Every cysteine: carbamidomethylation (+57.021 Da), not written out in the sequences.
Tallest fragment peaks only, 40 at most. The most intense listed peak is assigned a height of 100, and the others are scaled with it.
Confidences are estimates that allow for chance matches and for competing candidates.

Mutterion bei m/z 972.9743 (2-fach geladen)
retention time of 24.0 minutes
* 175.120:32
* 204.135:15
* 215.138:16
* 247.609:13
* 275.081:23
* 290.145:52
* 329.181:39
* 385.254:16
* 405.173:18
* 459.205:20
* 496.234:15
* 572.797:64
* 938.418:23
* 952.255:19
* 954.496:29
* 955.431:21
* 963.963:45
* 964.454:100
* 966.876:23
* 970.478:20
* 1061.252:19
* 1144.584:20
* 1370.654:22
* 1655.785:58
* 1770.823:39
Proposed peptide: NCLAVGADHAYLVRDDR
Confidence: fairly high
Mods: only the fixed ones
Chemical formula: C81H129N27O27S
Mass error: +3.5 ppm
Intensity explained: 68%
Bonds covered: 7 of 16
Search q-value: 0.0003
Source protein: Electron transfer flavoprotein small subunit (etfB, B0MCQ5)
Position in protein: 72-88
Protein's organism: Anaerostipes caccae
Stretches of unproven order: N1-C2, L3-A4, V5-D8, A10-R14
What each peak is:
- 175.120: y1+
- 275.081: b2+
- 290.145: y2+
- 405.173: y3+
- 459.205: b4+
- 572.797: y9++
- 938.418: b9+
- 963.963: precursor-H2O++
- 964.454: precursor-NH3++
- 1144.584: y9+
- 1370.654: y12-NH3+
- 1655.785: b15+
- 1770.823: b16+

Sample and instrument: The study's record names Anaerostipes caccae and Pseudoramibacter alactolyticus. Conditions of this sample: material: cells; time: mid-exponential phase. Protease used: trypsin. MS2 spectra: HCD, acquired on Q Exactive.